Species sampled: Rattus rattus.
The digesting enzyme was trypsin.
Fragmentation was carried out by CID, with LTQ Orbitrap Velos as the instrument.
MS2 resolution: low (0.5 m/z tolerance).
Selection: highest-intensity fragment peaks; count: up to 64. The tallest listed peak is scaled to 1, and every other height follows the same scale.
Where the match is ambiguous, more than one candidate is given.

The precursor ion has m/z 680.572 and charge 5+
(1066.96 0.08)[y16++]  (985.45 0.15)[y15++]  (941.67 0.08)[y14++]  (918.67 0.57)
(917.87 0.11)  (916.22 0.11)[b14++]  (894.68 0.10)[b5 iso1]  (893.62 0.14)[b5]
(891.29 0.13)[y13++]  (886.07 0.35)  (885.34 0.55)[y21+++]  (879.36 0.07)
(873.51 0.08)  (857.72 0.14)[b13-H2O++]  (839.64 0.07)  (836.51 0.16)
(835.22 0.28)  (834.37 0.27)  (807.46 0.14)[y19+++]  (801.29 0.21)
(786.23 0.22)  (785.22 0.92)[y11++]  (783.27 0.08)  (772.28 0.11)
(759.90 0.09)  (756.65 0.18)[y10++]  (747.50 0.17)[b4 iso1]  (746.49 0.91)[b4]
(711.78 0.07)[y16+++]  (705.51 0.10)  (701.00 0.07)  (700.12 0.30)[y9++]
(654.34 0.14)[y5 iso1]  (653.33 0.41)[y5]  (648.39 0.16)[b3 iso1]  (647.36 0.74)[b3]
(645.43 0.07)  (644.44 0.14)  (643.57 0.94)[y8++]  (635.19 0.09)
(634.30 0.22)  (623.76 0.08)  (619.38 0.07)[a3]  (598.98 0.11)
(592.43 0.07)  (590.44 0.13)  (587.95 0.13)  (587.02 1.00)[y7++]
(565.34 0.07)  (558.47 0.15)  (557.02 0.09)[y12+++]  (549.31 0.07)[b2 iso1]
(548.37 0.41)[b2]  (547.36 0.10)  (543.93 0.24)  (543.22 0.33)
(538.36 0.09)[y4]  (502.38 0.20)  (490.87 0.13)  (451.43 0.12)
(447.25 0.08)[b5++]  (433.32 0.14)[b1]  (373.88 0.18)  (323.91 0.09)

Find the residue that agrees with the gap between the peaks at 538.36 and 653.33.
The gap comes to 114.97. The residue that fits is aspartate (D), residue mass 115.03.

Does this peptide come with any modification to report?
The answer is yes: an iTRAQ 8-plex tag on the N-terminus and an iTRAQ 8-plex tag on K20.

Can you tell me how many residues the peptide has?
It contains 25 residues.

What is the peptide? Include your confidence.
[+304.2054]-QDVVFSSEAYSTLVGLLLSK[+304.2054]DDFTR, firm

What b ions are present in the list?
b1, b2, b3, b4, b5 and b14.

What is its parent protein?
Leucine-rich PPR motif-containing protein, mitochondrial (Lrpprc, Q5SGE0, Rattus norvegicus), residues 1060 to 1084.

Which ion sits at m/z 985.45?
For m/z 985.45, the assignment is y15++: the last 15 residues (STLVGLLLSKDDFTR), charge 2+.

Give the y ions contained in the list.
y4, y5, y7, y8, y9, y10, y11, y12, y13, y14, y15, y16, y19 and y21.